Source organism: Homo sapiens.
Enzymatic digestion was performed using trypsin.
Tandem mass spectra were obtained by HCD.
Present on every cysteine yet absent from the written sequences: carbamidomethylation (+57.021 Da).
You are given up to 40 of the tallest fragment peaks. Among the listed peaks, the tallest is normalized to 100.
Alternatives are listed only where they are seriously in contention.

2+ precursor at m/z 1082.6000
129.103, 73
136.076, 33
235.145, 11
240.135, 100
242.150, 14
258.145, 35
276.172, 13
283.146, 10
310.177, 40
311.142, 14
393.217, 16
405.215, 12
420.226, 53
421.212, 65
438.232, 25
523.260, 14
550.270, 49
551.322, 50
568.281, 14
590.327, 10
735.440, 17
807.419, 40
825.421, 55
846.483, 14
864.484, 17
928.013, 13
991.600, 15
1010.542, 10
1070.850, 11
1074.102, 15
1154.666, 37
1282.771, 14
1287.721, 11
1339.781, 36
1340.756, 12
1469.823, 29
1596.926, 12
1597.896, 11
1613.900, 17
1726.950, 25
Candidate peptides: {"GTVYFKEGKYKQALLQYK": "99%"}
Mods: none | Calculated mass: 2163.1728 Da | Share of listed intensity explained: 88% | Bond coverage: 11 of 17 | Organism: Homo sapiens | Stretches of unproven order: G1-V3, K6-E7, K11-Q12, A13-L14, Y17-K18
Peak identities: 240.135 = b3-H2O; 129.103 = y1-H2O; 421.212 = b4; 825.421 = b7; 420.226 = y3-H2O; 551.322 = y4; 550.270 = b5-H2O; 310.177 = y2; 807.419 = b7-H2O; 1154.666 = y9; 1339.781 = y11; 258.145 = b3; 136.076 = imm(Y); 1726.950 = b15; 438.232 = y3; 735.440 = y6; 1613.900 = b14; 393.217 = a4; 1074.102 = precursor-NH3^2+; 991.600 = y8; 568.281 = b5; 1282.771 = y10; 311.142 = int. YF; 242.150 = int. LQ; 846.483 = y7-NH3; 928.013 = b16^2+; 276.172 = int. FK; 405.215 = int. FKE; 1596.926 = y13; 1010.542 = b9; 283.146 = int. YF-CO